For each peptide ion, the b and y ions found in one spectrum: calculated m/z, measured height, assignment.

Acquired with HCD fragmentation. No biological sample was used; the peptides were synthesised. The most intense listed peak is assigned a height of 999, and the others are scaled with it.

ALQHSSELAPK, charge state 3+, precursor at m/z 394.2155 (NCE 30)
(244.166 999) <y2>|(147.113 321) <y1>|(731.393 284) <y7>|(434.730 273) <y8²⁺>|(315.203 191) <y3>|
(185.128 173) <b2>|(555.301 111) <y10²⁺>|(428.287 97) <y4>|(868.452 95) <y8>|(644.361 83) <y6>|
(753.353 72) <b7>|(866.437 50) <b8>

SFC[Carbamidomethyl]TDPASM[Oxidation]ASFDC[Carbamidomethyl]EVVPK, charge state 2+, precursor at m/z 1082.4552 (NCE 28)
(244.166 999) <y2>|(777.352 691) <y14²⁺>|(1553.697 410) <y14>|(611.213 289) <b5>|(343.234 264) <y3>|
(395.138 225) <b3>|(1151.540 222) <y10>|(1080.503 220) <y9>|(1385.608 154) <y12>|(779.303 141) <b7>|
(1298.576 131) <y11>|(993.471 105) <y8>|(731.376 96) <y6>|(846.403 95) <y7>|(965.405 95) <y17²⁺>|
(1013.370 87) <b9>|(866.335 86) <b8>|(1084.407 79) <b10>|(235.108 76) <b2>|(147.113 59) <y1>|
(442.302 50) <y4>|(834.866 45) <y15²⁺>|(496.186 27) <b4>|(1456.645 26) <y13>|(1668.724 26) <y15>|
(1171.439 22) <b11>|(1318.508 20) <b12>|(571.345 18) <y5>

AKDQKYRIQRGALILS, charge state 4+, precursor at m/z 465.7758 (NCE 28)
(547.990 999) <b14³⁺>|(764.939 465) <b13²⁺>|(510.295 448) <b13³⁺>|(821.481 380) <b14²⁺>|(106.050 282) <y1>|
(585.684 190) <b15³⁺>|(219.134 60) <y2>|(315.166 40) <b3>|(200.139 35) <b2>|(708.397 34) <b12²⁺>|
(472.600 18) <b12³⁺>|(515.979 9) <y13³⁺>

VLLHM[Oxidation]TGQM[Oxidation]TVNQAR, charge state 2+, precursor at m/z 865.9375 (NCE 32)
(703.319 999) <y12²⁺>|(1121.537 641) <y10>|(463.303 558) <b4>|(213.160 426) <b2>|(1020.489 368) <y9>|
(759.861 351) <y13²⁺>|(1268.572 336) <y11>|(488.258 284) <y4>|(175.119 237) <y1>|(610.338 221) <b5>|
(711.386 183) <b6>|(688.374 174) <y6>|(835.409 94) <y7>|(587.326 88) <y5>|(816.403 79) <y14²⁺>|
(561.272 75) <y10²⁺>|(246.156 65) <y2>|(896.466 58) <b8>

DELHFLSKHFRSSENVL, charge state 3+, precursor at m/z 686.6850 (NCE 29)
(914.442 999) <b15²⁺>|(132.102 292) <y1>|(857.421 195) <b14²⁺>|(963.977 195) <b16²⁺>|(245.077 161) <b2>|
(495.220 123) <b4>|(642.288 97) <b5>|(782.418 90) <y13²⁺>|(231.170 75) <y2>|(850.947 68) <y14²⁺>|
(792.900 66) <b13²⁺>|(755.372 63) <b6>|(970.499 44) <b8>|(951.489 40) <y8>|(544.778 32) <y9²⁺>|
(358.161 25) <b3>

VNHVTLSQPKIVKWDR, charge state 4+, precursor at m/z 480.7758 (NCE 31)
(521.314 999) <y8²⁺>|(476.225 539) <y3>|(628.859 350) <y10²⁺>|(351.178 294) <b3>|(569.662 256) <y14³⁺>|
(175.119 223) <y1>|(604.320 208) <y4>|(703.389 202) <y5>|(551.294 197) <b5>|(816.473 196) <y6>|
(735.925 186) <y12²⁺>|(347.878 149) <y8³⁺>|(685.401 144) <y11²⁺>|(290.146 121) <y2>|(450.246 118) <b4>|
(472.787 117) <y7²⁺>|(607.676 115) <y15³⁺>|(1041.620 94) <y8>|(664.378 88) <b6>|(785.459 84) <y13²⁺>|
(751.410 53) <b7>|(490.952 51) <y12³⁺>|(214.119 50) <b2>|(609.354 46) <b11²⁺>|(408.740 44) <y6²⁺>|
(419.575 42) <y10³⁺>|(276.150 40) <b5²⁺>|(238.616 39) <y3²⁺>|(523.975 35) <y13³⁺>|(302.664 34) <y4²⁺>|
(376.208 33) <b7²⁺>|(944.568 33) <y7>|(585.343 27) <y9²⁺>|(879.468 23) <b8>|(457.270 21) <y11³⁺>|
(658.888 17) <b12²⁺>|(544.319 15) <b14³⁺>|(332.692 14) <b6²⁺>

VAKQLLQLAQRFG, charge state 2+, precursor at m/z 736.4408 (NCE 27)
(651.388 999) <y11²⁺>|(932.531 708) <y8>|(1173.674 689) <y10>|(1045.615 655) <y9>|(819.447 624) <y7>|
(578.305 488) <y5>|(691.389 461) <y6>|(686.907 386) <y12²⁺>|(427.266 367) <b4>|(625.391 349) <b11²⁺>|
(698.925 317) <b12²⁺>|(540.350 303) <b5>|(507.267 284) <y4>|(653.434 282) <b6>|(379.209 195) <y3>|
(299.208 174) <b3>|(894.577 163) <b8>|(781.493 129) <b7>|(965.614 114) <b9>|(1093.673 71) <b10>|
(1301.769 59) <y11>|(171.113 42) <b2>

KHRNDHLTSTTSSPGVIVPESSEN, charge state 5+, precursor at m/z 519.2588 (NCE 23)
(662.263 999) <y6>|(133.061 844) <y1>|(859.932 809) <b16²⁺>|(810.398 717) <b15²⁺>|(733.361 498) <b13²⁺>|
(540.601 345) <b15³⁺>|(573.624 339) <b16³⁺>|(916.474 240) <b17²⁺>|(966.008 227) <b18²⁺>|(611.318 225) <b17³⁺>|
(689.845 180) <b12²⁺>|(644.341 161) <b18³⁺>|(646.329 101) <b11²⁺>|(595.805 84) <b10²⁺>|(761.331 73) <y7>|
(436.167 56) <y4>|(489.243 55) <b13³⁺>|(262.103 47) <y2>

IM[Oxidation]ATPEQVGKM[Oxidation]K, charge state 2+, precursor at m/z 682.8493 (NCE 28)
(932.487 999) <y8>|(1104.572 511) <y10>|(261.127 337) <b2>|(1033.535 254) <y9>|(433.212 237) <b4>|
(332.164 227) <b3>|(626.307 218) <y11²⁺>|(479.265 90) <y4>|(517.271 86) <y9²⁺>|(552.790 76) <y10²⁺>

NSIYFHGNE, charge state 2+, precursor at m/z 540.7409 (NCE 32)
(766.315 999) <y6>|(456.184 625) <y4>|(202.082 397) <b2>|(879.400 347) <y7>|(603.252 325) <y5>|
(315.166 179) <b3>|(148.060 178) <y1>|(966.432 110) <y8>|(383.661 21) <y6²⁺>|(933.421 18) <b8>|
(262.103 17) <y2>

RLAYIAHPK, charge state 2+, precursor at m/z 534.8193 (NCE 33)
(244.166 999) <y2>|(825.473 839) <b7>|(688.414 524) <b6>|(147.113 179) <y1>|(413.240 98) <b7²⁺>|
(617.377 86) <b5>|(381.224 41) <y3>|(504.293 37) <b4>|(452.262 12) <y4>|(799.446 12) <y7>|
(912.530 11) <y8>|(461.767 10) <b8²⁺>|(341.230 9) <b3>|(270.192 5) <b2>|(728.409 5) <y6>|
(565.346 4) <y5>|(309.192 4) <b5²⁺>|(344.711 3) <b6²⁺>|(922.526 3) <b8>